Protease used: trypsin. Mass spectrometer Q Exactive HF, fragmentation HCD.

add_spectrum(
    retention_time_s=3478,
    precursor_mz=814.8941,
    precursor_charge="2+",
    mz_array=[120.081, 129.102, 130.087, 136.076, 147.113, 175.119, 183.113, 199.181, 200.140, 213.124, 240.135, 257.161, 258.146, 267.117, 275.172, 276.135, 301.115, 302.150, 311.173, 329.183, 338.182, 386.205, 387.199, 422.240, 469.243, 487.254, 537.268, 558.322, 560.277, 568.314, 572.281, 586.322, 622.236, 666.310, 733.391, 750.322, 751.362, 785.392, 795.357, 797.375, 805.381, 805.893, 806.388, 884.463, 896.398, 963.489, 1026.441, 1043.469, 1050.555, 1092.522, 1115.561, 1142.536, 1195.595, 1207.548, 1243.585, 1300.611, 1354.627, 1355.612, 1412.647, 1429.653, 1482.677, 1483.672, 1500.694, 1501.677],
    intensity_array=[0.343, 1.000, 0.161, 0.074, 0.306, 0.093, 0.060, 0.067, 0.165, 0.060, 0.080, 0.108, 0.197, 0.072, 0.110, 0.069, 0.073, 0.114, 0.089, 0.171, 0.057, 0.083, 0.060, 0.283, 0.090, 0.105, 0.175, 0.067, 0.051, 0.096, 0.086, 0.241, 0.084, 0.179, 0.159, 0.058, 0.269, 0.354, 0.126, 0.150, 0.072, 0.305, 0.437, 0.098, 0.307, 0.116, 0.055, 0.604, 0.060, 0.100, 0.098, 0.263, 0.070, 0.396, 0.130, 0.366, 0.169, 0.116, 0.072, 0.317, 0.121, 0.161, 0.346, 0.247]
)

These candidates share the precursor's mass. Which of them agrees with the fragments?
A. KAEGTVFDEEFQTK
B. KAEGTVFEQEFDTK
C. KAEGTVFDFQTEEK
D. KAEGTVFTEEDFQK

D - KAEGTVFTEEDFQK. b and y ions that find a matching peak: 15 for A, 16 for B, 15 for C and 24 for D.

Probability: 0.99
Fragment annotation: y1-H2O at 129.10, y8 at 1043.47, precursor-NH3++ at 806.39, b11 at 1207.55, y11 at 1300.61, y13 at 1500.69, imm. F at 120.08, y12 at 1429.65, y7 at 896.40, y1 at 147.11, precursor-H2O++ at 805.89, y3 at 422.24, y9 at 1142.54, b6 at 586.32, y2-NH3 at 258.15, y5 at 666.31, y4 at 537.27, b3 at 329.18, b12 at 1354.63, b2 at 200.14, y1-NH3 at 130.09, y13-NH3 at 1483.67, b7 at 733.39, y10 at 1243.59, y6 at 795.36, b13 at 1482.68, b9 at 963.49, y2 at 275.17, y2-H2O at 257.16, b5 at 487.25, b10 at 1092.52, b6-H2O at 568.31, b5-H2O at 469.24, b3-H2O at 311.17, b4 at 386.21, internal FQ at 276.14, a6 at 558.32, b2-NH3 at 183.11, y8-NH3 at 1026.44